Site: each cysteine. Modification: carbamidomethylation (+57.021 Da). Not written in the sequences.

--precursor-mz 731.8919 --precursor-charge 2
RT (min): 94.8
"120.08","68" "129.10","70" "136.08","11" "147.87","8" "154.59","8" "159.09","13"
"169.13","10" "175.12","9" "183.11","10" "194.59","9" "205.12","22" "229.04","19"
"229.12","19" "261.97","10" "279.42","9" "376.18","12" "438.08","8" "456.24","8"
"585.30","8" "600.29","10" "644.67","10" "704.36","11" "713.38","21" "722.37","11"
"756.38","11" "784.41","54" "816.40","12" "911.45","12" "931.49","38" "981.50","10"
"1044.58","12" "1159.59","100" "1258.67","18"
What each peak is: 1159.59 b(10), 120.08 imm. F, 784.41 b(7), 931.49 b(8), 205.12 y(2), 713.38 b(6), 229.12 int(EV), 1258.67 b(11), 1044.58 b(9), 376.18 int(FLD), 600.29 b(5)
Candidate: KEVQDLAFLDVVS
ID confidence: 99%
Mods: none
Elemental formula: C66H107N15O22
Monoisotopic mass: 1461.7715 Da
Matched intensity: 56%
Backbone bonds with an ion: 7 of 12
Protein match: Rap1 GTPase-GDP dissociation stimulator 1 (RAP1GDS1, P52306)

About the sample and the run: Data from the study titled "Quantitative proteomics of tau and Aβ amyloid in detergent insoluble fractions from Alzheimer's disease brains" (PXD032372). In terms of species, the sample is from Homo sapiens. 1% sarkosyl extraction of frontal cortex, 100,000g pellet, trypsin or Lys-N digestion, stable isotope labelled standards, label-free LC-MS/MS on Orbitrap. Conditions of this sample: material: frontal cortex; clinical group: Alzheimer's disease. Digestion: Lys-N. The instrument in this experiment was Orbitrap Eclipse; ions were fragmented by HCD.